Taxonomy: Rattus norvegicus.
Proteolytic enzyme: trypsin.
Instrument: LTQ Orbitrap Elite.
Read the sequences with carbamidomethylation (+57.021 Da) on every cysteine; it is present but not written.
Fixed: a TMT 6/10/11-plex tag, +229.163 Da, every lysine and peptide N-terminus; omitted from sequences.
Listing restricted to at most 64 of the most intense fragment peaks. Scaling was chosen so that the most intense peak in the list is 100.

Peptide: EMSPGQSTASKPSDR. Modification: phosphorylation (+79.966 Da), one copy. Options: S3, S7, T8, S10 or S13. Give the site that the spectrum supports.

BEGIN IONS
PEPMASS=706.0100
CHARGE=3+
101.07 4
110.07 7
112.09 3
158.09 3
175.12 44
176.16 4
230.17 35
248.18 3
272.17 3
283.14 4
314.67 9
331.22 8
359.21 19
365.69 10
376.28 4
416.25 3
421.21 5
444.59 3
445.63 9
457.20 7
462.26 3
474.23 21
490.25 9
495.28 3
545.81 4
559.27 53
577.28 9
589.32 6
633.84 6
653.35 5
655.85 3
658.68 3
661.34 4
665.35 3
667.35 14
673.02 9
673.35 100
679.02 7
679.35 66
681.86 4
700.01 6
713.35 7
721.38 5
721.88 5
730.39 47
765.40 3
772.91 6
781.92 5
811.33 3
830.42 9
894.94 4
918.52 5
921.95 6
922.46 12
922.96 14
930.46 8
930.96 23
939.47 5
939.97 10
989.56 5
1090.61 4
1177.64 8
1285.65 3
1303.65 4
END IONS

Take y9^2+ at 589.32, y12^2+ at 730.39 and y9 at 1177.64: this evidence fits S3 and not S7. Agreement with y9^2+ at 589.32, y12^2+ at 730.39 and y9 at 1177.64 is found for S3 but not for T8. Placement on S3 fits y9^2+ at 589.32, y12^2+ at 730.39 and y9 at 1177.64; placement on S10 does not. Position of the modification: S3. Written out: EMS(ph)PGQSTASKPSDR.

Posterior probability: 0.99
What each peak is: 101.07 is Q immonium, 112.09 is R-NH3 immonium, 158.09 is y1-NH3, 175.12 is y1, 230.17 is cleaved tag, 283.14 is int. PGQ, 331.22 is a1, 359.21 is b1, 416.25 is y5^2+, 457.20 is y4-NH3, 462.26 is a2, 474.23 is y4, 490.25 is b2, 495.28 is y7^2+, 545.81 is y8^2+, 559.27 is b3-H3PO4, 589.32 is y9^2+, 653.35 is y10^2+, 673.35 is parent-H3PO4^3+, 681.86 is y11^2+, 700.01 is parent-H2O^3+, 713.35 is b5-H3PO4, 721.38 is y12-H2O^2+, 721.88 is y12-H2O^2+ isotope, 730.39 is y12^2+, 772.91 is b11-H3PO4^2+, 811.33 is b5, 830.42 is y14-H3PO4^2+, 918.52 is y6, 922.46 is b14-H3PO4^2+, 922.96 is b14-H3PO4^2+ isotope, 989.56 is y7, 1090.61 is y8, 1177.64 is y9